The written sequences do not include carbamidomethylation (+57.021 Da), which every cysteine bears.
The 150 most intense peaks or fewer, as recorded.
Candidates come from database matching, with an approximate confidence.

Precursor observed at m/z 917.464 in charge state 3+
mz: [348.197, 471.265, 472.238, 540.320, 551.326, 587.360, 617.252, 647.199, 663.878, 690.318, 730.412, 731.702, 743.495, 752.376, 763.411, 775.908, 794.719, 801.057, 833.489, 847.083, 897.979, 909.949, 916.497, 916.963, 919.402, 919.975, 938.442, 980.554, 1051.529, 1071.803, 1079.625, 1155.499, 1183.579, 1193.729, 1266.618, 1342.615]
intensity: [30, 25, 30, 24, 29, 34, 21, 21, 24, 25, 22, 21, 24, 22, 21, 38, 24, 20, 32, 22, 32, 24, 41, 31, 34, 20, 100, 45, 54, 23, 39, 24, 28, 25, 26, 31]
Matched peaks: y5 (551.326), y8 +EEE (938.442), y9 +I (1051.529), y11 +CM (1342.615), b6 (587.360), b8 +FV (833.489), b9 +F (980.554), b10 +V (1079.625), int(PPVFV) (540.320)
Suggested sequence: VPPPPVFVFVLDTCMIEEELGYAK 0.90
Monoisotopic mass: 2749.3747 Da
Bonds covered: 8 of 23
Measured neutral mass: 2749.370 Da

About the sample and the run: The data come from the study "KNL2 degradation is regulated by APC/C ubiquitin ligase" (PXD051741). The sample under study is from Arabidopsis thaliana. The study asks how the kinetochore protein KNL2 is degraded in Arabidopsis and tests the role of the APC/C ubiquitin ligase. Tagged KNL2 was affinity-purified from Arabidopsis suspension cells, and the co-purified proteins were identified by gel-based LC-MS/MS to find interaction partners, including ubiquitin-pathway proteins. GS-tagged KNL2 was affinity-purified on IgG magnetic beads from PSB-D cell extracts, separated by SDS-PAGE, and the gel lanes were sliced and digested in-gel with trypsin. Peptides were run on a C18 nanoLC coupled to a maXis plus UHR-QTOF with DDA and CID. The sample: extract: IgG bead affinity purification, in-gel tryptic digest. The protease here was trypsin. Acquired on maXis.